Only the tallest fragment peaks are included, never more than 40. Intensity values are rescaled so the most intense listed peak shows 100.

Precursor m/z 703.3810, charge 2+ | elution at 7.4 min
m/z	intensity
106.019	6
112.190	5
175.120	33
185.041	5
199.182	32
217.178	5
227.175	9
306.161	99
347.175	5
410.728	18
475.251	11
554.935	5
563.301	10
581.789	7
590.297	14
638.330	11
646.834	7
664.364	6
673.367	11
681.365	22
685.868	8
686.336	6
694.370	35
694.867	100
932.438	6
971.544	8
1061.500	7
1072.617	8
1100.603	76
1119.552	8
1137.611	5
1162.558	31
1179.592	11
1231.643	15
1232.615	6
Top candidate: IITEETRKEMR, confident
Molecular formula: C58H104N18O20S | Precursor error: +5.7 ppm | Bond coverage: 8 of 10 | Taxon: Acididesulfobacillus acetoxydans | Residues whose order the peaks leave open: T3-E4, T6-R7
Matched peaks:
175.120 → y1
199.182 → a2
227.175 → b2
306.161 → y2
410.728 → y6^2
475.251 → y7^2
563.301 → y4
581.789 → y9-NH3^2
590.297 → y9^2
638.330 → y10-NH3^2
646.834 → y10^2
694.370 → precursor-H2O^2
694.867 → precursor-NH3^2
971.544 → b8
1061.500 → y8-NH3
1100.603 → b9
1162.558 → y9-NH3
1179.592 → y9
1231.643 → b10

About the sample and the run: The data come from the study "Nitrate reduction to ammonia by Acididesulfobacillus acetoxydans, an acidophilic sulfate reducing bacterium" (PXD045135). Taxonomy: Acididesulfobacillus acetoxydans. Recorded for this sample: strain: DSM 29876; material: cells; medium: anoxic basal medium with glycerol and yeast extract; time: mid-exponential phase; treatment: nitrate as electron acceptor (20 mM nitrate). Digestion enzyme: trypsin. Instrument: Orbitrap Exploris 480; fragmentation: HCD.